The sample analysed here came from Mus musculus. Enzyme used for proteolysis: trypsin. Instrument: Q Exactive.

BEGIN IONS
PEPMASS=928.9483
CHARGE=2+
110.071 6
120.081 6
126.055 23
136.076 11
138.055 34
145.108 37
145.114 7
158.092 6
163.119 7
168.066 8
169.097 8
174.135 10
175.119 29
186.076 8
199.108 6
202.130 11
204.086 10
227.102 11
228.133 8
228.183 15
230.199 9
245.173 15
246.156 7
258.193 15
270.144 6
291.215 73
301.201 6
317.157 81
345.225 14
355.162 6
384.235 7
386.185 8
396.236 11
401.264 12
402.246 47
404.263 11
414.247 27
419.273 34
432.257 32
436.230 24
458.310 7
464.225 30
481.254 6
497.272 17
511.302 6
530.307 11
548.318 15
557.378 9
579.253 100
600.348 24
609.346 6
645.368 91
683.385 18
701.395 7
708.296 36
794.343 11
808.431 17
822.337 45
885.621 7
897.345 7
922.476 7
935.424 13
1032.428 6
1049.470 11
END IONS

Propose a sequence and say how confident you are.
- [iTRAQ4plex]-GDFDENLNYPEQK[iTRAQ4plex] (prob. 0.99)

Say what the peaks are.
Imm-F (120.081), Imm-Y (136.076), intact tag (145.108), a1 (174.135), int PE-CO (199.108), b1 (202.130), int PE (227.102), int NL (228.133), y1 (291.215), b2 (317.157), int PEQ (355.162), y2-H2O (401.264), y2-NH3 (402.246), y2 (419.273), a3 (436.230), b3 (464.225), y3-H2O (530.307), y3 (548.318), b4 (579.253), y4 (645.368), b5 (708.296), a6 (794.343), y5 (808.431), b6 (822.337), y6 (922.476), b7 (935.424), b8-NH3 (1032.428), b8 (1049.470)

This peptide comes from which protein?
Vacuolar protein sorting-associated protein 29 (Vps29, Q9QZ88), residues 61 to 73.

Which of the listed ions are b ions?
b1, b2, b3, b4, b5, b6, b7 and b8.